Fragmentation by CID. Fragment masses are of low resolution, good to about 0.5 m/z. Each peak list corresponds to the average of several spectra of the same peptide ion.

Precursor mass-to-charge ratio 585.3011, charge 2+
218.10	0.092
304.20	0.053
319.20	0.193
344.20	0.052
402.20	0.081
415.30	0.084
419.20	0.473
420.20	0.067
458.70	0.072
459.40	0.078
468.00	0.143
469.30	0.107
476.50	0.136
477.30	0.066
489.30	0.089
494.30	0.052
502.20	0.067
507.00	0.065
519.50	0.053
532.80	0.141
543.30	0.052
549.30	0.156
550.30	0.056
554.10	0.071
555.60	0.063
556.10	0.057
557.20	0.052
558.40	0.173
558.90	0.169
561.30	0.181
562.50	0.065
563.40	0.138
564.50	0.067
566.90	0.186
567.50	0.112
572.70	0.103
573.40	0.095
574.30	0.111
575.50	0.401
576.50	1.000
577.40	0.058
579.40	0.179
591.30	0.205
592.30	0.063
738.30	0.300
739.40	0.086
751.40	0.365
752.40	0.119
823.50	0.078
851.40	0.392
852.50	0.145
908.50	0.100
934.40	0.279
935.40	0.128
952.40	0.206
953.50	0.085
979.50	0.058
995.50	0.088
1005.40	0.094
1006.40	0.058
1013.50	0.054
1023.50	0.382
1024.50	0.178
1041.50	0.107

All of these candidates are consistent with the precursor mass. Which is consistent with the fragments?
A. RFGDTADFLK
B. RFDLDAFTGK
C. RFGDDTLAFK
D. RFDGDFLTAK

It's D: RFDGDFLTAK. In terms of matched b and y ions, the counts are 6 for A, 7 for B, 7 for C and 14 for D.

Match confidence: firm, 99%
Fragment matches:
218.10  y2
319.20  y3
579.40  y5
751.40  y7
1013.50  y9
304.20  b2
419.20  b3
591.30  b5
738.30  b6
851.40  b7
952.40  b8
1023.50  b9
415.30  y4-17
561.30  y5-18
402.20  b3-17
574.30  b5-17
934.40  b8-18
1005.40  b9-18
823.50  a7
995.50  y9-18 or a9
576.50  precursor-18^2
420.20  b3+i
592.30  b5+i
739.40  b6+i
752.40  y7+i
852.50  b7+i
953.50  b8+i
1024.50  b9+i